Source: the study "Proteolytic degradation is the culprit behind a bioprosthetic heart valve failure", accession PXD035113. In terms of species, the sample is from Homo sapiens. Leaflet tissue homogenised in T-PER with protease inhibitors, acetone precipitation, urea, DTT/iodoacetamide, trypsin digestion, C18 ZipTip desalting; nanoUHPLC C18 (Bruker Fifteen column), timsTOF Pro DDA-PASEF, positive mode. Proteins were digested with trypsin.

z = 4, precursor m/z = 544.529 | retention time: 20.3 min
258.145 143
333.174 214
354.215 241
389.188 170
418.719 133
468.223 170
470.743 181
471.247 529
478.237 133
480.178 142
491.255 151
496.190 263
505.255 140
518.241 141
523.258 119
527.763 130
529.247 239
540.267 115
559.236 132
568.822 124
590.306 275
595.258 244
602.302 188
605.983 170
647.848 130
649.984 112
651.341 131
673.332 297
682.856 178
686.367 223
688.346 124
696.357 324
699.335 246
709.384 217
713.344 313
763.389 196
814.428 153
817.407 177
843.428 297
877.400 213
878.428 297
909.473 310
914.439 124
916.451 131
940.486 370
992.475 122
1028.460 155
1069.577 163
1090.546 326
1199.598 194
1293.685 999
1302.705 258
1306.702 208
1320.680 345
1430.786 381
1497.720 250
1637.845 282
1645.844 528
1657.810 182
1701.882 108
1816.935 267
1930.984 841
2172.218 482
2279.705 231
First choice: LMDGIQSHPQKPFYTVGEK [probable]
PTMs: none; Theoretical neutral mass: 2174.0830 Da; Share of listed intensity explained: 32%; Protein match: Complement component C7 (C7, P10643); Peptide ends: one end was not made by the enzyme; Order taken from the database: L1-M2, G4-I5, Q6-H8, P9-K11, Y14-V16, G17-K19
Interpreted peaks: 258.145 [y2-H2O], 333.174 [y3], 354.215 [internal PQK], 470.743 [y8^2+], 540.267 [parent-NH3^4+], 590.306 [y10-NH3^2+], 605.983 [y16^3+], 696.357 [y6], 814.428 [y14-H2O^2+], 843.428 [y7], 940.486 [y8], 1293.685 [y11], 1645.844 [y14], 1930.984 [y17]